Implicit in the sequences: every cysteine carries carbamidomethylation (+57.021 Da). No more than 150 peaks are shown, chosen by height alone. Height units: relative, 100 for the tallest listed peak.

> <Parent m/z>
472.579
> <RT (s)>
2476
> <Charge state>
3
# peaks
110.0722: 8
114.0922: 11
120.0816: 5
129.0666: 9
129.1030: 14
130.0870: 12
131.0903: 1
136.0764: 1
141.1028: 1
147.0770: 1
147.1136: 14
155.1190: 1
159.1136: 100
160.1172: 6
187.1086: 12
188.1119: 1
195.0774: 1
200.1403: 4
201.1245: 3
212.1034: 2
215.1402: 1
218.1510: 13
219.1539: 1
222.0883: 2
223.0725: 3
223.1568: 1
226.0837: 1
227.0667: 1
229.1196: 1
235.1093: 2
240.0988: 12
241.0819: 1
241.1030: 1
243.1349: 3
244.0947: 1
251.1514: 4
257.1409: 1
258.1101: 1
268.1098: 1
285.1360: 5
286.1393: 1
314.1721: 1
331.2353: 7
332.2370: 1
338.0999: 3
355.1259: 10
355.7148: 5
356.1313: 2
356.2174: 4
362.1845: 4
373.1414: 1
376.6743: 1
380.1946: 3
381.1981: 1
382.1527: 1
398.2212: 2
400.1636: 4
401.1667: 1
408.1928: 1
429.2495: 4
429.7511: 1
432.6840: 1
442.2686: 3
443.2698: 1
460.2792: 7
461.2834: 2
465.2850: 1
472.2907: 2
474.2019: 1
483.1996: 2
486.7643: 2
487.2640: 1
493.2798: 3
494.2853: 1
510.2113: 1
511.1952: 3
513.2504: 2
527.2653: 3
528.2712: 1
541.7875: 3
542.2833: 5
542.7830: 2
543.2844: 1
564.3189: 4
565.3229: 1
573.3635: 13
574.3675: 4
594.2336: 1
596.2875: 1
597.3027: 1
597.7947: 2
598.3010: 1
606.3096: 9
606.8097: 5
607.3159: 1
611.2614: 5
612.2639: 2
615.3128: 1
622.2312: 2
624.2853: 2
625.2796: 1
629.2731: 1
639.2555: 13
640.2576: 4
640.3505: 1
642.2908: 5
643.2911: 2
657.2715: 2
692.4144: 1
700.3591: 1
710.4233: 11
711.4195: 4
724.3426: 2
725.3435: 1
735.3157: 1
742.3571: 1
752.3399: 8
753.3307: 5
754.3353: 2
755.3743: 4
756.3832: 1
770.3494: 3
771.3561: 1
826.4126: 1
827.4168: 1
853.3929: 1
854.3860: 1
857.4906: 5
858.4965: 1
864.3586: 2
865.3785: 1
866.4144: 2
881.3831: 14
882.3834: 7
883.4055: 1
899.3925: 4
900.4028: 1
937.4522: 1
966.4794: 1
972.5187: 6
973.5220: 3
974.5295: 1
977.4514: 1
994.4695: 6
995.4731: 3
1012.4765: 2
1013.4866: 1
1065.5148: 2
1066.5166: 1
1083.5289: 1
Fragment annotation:
mz,ion
147.1136,y_1 +K
218.1510,y_2 +A
331.2353,y_3 +I
460.2792,y_4 +E
573.3635,y_5 +L
710.4233,y_6 +H
355.7148,y_6²⁺
857.4906,y_7 +F
429.2495,y_7²⁺
972.5187,y_8 +D
486.7643,y_8²⁺
615.3128,y_10²⁺ +EQ
187.1086,b_2 +SV
129.1030,y_1-H2O
130.0870,y_1-NH3
200.1403,y_2-H2O
201.1245,y_2-NH3
442.2686,y_4-H2O
692.4144,y_6-H2O
541.7875,y_9-H2O²⁺
542.2833,y_9-NH3²⁺
606.3096,y_10-H2O²⁺
159.1136,a_2
215.1402,LE-CO internal
223.1568,HL-CO internal
229.1196,VE internal
240.0988,EQ-H2O internal
243.1349,LE internal
244.0947,QD internal
251.1514,HL internal
257.1409,FH-CO internal
258.1101,EQ internal
285.1360,FH internal
314.1721,EIA internal
356.2174,LEI internal
362.1845,HLE-H2O internal
380.1946,HLE internal
398.2212,FHL internal
400.1636,DFH internal
493.2798,HLEI internal
513.2504,DFHL internal
527.2653,FHLE internal
110.0722,imm H
120.0816,imm F
131.0903,y_1-NH3 isotope
160.1172,a_2 isotope
188.1119,b_2 isotope
219.1539,y_2 isotope
241.1030,EQ-H2O internal isotope
286.1393,FH internal isotope
332.2370,y_3 isotope
381.1981,HLE internal isotope
401.1667,DFH internal isotope
429.7511,y_7²⁺ isotope
443.2698,y_4-H2O isotope
461.2834,y_4 isotope
487.2640,y_8²⁺ isotope
494.2853,HLEI internal isotope
528.2712,FHLE internal isotope
542.7830,y_9-NH3²⁺ isotope
543.2844,y_9-NH3²⁺ 2nd isotope
574.3675,y_5 isotope
606.8097,y_10-H2O²⁺ isotope
607.3159,y_10-H2O²⁺ 2nd isotope
858.4965,y_7 isotope
973.5220,y_8 isotope
974.5295,y_8 2nd isotope
ID: SVEQDFHLEIAK
Confidence: 0.99
Mods: none
Chemical formula: C63H98N16O21
Theoretical neutral mass: 1414.7092 Da
Explained intensity: 64%
Taxon: Homo sapiens
Observed mass: 1414.715 Da

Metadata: Species: Homo sapiens. Ion dissociation was performed by HCD.